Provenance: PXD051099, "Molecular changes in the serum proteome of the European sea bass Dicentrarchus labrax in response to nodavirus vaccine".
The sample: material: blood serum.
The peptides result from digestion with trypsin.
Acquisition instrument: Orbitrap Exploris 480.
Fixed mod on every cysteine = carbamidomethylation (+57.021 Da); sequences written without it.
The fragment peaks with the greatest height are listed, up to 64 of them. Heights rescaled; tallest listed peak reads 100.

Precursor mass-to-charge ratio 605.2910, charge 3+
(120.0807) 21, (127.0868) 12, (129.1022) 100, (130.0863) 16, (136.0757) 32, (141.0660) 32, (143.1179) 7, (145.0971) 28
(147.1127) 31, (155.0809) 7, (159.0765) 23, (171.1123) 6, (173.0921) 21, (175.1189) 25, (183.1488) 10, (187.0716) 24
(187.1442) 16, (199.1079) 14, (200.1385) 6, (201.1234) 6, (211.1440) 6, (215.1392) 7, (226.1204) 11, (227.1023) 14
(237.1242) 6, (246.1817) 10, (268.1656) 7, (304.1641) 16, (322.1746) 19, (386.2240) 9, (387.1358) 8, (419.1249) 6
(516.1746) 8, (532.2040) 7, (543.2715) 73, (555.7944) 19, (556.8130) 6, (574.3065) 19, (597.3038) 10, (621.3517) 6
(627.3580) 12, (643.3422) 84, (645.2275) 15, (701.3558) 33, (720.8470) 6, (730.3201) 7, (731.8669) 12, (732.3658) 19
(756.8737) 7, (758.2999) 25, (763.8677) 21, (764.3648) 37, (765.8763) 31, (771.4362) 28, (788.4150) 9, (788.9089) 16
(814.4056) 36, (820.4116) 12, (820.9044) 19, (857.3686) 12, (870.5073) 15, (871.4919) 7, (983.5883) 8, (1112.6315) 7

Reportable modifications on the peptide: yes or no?
No reportable modification.

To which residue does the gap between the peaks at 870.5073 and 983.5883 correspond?
The difference is 113.0810, which corresponds to leucine or isoleucine (L/I), residue mass 113.0841.

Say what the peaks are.
a2 (159.08), y1 (175.12), b2 (187.07), y2 (304.16), y5++ (322.17), y6++ (386.22), internal PEC (387.14), internal ECE (419.12), internal PECE (516.17), internal CEEL (532.20), y13+++ (543.27), y5 (643.34), y11++ (701.36), y12-H2O++ (756.87), internal PECEEL (758.30), y12++ (765.88), y6 (771.44), y13++ (814.41), y7 (870.51), y8 (983.59), y9 (1112.63)

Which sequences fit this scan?
- ADPECEELVKPLEER (prob. 99%)